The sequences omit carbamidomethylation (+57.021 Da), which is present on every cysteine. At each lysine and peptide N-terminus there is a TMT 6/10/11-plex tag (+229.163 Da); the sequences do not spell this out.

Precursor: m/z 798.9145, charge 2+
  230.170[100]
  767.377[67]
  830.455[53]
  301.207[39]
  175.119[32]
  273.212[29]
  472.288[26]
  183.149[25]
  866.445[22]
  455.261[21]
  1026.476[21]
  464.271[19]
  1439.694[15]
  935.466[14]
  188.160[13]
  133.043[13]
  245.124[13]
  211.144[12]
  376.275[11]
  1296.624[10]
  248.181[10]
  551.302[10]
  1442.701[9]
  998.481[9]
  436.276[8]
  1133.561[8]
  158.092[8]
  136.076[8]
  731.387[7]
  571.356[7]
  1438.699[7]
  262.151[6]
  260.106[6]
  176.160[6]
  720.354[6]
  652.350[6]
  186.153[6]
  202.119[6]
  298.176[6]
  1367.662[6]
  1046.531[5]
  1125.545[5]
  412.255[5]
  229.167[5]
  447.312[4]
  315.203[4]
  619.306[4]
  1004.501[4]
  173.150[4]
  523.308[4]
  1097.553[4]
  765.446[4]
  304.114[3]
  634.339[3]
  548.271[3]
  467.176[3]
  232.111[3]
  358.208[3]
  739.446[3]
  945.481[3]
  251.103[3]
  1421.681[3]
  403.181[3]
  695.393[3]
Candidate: AYSTDVCVPISR
Conf.: 99%
Modifications: only the fixed ones
Calculated mass: 1595.8180 Da
Precursor mass error: -2.2 ppm
Protein: Probable D-lactate dehydrogenase, mitochondrial (Ldhd, Q7TNG8)
Neutral mass: 1595.814 Da
What each peak is:
immonium C(cam): 133.043
immonium Y: 136.076
y1-17: 158.092
y1: 175.119
internal-PI-28: 183.149
internal-PI: 211.144
tag ion: 230.170
internal-VC-28: 232.111
y2-17: 245.124
internal-YS: 251.103
internal-VC: 260.106
y2: 262.151
a1: 273.212
internal-PIS: 298.176
b1: 301.207
internal-STD: 304.114
y3-17: 358.208
internal-STDV: 403.181
a2: 436.276
y4-17: 455.261
b2: 464.271
internal-YSTD: 467.176
y4: 472.288
a3: 523.308
b3: 551.302
y5: 571.356
b4-18: 634.339
b4: 652.350
y6: 731.387
b5: 767.377
y7: 830.455
b6: 866.445
y8: 945.481
a7: 998.481
b7: 1026.476
y9: 1046.531
a8: 1097.553
b8: 1125.545
y10: 1133.561
y11: 1296.624
Further peaks fit a co-eluting peptide: GCTATLGNFAK/2 at m/z 799.44, with y1 376.275, y2 447.312, b3 548.271, b4 619.306, b5 720.354, y5 765.446, b8 1004.501

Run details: The sample originates from Mus musculus. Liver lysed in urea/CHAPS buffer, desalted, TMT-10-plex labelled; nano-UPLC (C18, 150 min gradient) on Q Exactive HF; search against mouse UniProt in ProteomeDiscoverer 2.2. Experimental condition: material: liver. The sample was digested using trypsin. Spectrometer: Q Exactive HF.